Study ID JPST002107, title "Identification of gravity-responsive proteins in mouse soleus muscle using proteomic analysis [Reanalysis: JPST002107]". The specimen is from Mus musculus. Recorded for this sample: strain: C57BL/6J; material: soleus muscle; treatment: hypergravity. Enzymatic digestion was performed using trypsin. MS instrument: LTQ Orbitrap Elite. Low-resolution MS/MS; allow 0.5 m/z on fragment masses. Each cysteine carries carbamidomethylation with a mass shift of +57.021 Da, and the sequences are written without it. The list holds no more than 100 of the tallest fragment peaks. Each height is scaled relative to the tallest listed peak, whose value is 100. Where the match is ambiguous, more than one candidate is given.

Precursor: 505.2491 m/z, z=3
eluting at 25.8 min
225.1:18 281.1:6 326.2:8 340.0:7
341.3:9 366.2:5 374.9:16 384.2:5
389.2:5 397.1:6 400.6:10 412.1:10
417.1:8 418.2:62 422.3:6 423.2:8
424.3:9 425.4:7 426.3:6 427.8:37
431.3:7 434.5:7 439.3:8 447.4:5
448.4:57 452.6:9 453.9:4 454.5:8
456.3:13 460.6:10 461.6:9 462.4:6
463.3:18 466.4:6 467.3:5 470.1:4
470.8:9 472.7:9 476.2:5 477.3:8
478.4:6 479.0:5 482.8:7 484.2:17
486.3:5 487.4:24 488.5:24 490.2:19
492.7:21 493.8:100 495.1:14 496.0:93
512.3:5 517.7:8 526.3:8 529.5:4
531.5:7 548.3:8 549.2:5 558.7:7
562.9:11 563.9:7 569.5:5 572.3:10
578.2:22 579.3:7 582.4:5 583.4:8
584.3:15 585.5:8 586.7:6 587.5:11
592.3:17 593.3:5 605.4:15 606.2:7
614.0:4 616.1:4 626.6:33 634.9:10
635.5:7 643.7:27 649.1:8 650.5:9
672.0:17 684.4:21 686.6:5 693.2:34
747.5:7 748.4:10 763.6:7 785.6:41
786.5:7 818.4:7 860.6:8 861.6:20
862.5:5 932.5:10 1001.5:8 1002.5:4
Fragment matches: b3 (341.3), y7++ (418.2), y4 (463.3), b5-H2O (477.3), b10++ (526.3), y11++ (587.5), y5 or b6 (592.3), y12++ (643.7), b13++ or y13-H2O++ (684.4), y13++ (693.2)
Ranking:
#1 KVLGN(-17.03)PSNEEMNAK - 60%
#2 KVLGNPSN(-17.03)EEMNAK - 10%
#3 something else - 30%